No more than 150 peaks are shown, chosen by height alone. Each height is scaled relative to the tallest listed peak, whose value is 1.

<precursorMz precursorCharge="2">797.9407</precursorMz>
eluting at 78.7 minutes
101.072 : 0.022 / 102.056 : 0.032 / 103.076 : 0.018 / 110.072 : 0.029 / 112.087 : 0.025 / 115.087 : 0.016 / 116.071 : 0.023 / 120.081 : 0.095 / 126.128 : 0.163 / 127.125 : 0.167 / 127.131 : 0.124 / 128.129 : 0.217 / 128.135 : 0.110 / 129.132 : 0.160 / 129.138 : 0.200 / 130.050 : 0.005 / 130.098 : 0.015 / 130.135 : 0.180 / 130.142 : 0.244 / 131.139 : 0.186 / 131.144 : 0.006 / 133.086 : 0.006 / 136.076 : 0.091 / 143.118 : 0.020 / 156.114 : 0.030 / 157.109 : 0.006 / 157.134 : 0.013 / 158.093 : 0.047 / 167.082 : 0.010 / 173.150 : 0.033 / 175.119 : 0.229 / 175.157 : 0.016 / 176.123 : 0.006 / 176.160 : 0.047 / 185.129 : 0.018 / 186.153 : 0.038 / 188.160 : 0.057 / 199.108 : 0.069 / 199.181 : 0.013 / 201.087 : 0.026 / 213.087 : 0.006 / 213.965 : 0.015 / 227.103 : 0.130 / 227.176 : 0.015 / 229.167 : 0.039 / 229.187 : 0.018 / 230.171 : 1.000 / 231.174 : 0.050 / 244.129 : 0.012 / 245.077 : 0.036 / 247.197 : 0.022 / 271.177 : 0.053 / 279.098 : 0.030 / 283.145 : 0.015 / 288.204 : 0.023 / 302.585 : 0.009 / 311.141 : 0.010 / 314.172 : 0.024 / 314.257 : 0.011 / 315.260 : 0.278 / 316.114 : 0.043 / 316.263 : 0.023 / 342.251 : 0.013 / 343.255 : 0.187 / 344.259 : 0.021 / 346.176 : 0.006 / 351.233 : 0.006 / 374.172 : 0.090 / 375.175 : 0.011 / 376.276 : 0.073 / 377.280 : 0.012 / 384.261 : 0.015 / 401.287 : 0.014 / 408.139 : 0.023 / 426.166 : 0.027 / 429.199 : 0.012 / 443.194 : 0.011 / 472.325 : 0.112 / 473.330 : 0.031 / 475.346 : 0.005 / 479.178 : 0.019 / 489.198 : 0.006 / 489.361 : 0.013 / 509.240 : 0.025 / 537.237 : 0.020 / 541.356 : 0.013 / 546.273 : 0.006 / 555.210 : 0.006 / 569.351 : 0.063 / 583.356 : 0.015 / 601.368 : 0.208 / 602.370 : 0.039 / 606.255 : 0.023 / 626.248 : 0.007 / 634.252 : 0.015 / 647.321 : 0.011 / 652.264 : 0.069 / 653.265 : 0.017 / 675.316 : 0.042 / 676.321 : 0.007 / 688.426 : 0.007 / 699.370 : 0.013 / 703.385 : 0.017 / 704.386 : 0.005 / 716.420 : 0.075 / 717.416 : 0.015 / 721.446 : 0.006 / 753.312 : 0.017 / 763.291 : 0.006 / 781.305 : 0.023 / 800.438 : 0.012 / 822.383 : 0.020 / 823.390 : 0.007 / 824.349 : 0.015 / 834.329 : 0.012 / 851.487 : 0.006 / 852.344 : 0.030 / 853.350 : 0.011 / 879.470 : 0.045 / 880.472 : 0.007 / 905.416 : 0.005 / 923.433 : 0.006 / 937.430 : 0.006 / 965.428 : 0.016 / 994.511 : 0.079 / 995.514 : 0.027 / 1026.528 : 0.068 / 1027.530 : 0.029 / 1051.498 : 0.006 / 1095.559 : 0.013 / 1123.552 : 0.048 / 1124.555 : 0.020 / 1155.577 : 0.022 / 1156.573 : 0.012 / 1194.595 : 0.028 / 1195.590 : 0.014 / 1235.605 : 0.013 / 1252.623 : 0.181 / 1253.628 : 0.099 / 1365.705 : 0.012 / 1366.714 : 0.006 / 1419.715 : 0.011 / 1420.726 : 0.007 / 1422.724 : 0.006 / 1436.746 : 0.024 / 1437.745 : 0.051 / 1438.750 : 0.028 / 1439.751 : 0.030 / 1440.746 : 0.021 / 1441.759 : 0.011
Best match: [+229.1629]-LPEFYDEALLR, 0.99
Calculated monoisotopic mass: 1593.8605 Da
Precursor mass error: +3.9 ppm
Explained intensity: 82%
Backbone bonds with an ion: 9 of 10
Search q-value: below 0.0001
Protein match: Ubiquitin-protein ligase E3C (Ube3c, Q80U95)
Organism: Mus musculus
Observed mass: 1593.867 Da
Order not fixed by the main ion series: Y5-D6
Interpreted peaks:
* 175.119 = y1 +R
* 288.204 = y2 +L
* 401.287 = y3 +L
* 472.325 = y4 +A
* 601.368 = y5 +E
* 1026.528 = y8 +FYD
* 1155.577 = y9 +E
* 1252.623 = y10 +P
* 343.255 = b1 +[+229.1629]-L
* 569.351 = b3 +PE
* 716.420 = b4 +F
* 994.511 = b6 +YD
* 1123.552 = b7 +E
* 1194.595 = b8 +A
* 157.109 = y1-H2O
* 158.093 = y1-NH3
* 271.177 = y2-NH3
* 384.261 = y3-NH3
* 583.356 = y5-H2O
* 699.370 = y6-NH3
* 1235.605 = y10-NH3
* 315.260 = a1
* 541.356 = a3
* 688.426 = a4
* 1095.559 = a7
* 157.134 = internal AL-CO
* 185.129 = internal AL
* 199.108 = internal PE-CO
* 199.181 = internal LL-CO
* 201.087 = internal EA
* 227.103 = internal PE
* 227.176 = internal LL
* 245.077 = internal DE
* 279.098 = internal YD
* 283.145 = internal FY-CO
* 311.141 = internal FY
* 314.172 = internal EAL
* 316.114 = internal DEA
* 374.172 = internal PEF
* 408.139 = internal YDE
* 426.166 = internal FYD
* 429.199 = internal DEAL
* 479.178 = internal YDEA
* 537.237 = internal PEFY
* 555.210 = internal EFYD
* 652.264 = internal PEFYD
* 781.305 = internal PEFYDE
* 102.056 = imm. E
* 112.087 = imm. R-NH3
* 120.081 = imm. F
* 136.076 = imm. Y
* 230.171 = whole tag
* 126.128 = tag reporter
* 127.125 = tag reporter
* 127.131 = tag reporter
* 128.129 = tag reporter
* 128.135 = tag reporter
* 129.132 = tag reporter
* 129.138 = tag reporter
* 130.135 = tag reporter
* 130.142 = tag reporter
* 131.139 = tag reporter
* 131.144 = tag reporter
* 176.123 = y1 isotope
* 231.174 = whole tag isotope
* 316.263 = a1 isotope
* 344.259 = b1 isotope
* 375.175 = internal PEF isotope
* 473.330 = y4 isotope
* 602.370 = y5 isotope
* 653.265 = internal PEFYD isotope
* 995.514 = b6 isotope
* 1027.530 = y8 isotope
* 1124.555 = b7 isotope
* 1156.573 = y9 isotope
* 1195.590 = b8 isotope
* 1253.628 = y10 isotope

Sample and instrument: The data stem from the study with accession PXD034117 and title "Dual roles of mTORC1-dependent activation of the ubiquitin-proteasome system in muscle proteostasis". Organism: Mus musculus. Sample details: material: skeletal muscle. Digestion protease: trypsin. Instrument = Q Exactive HF.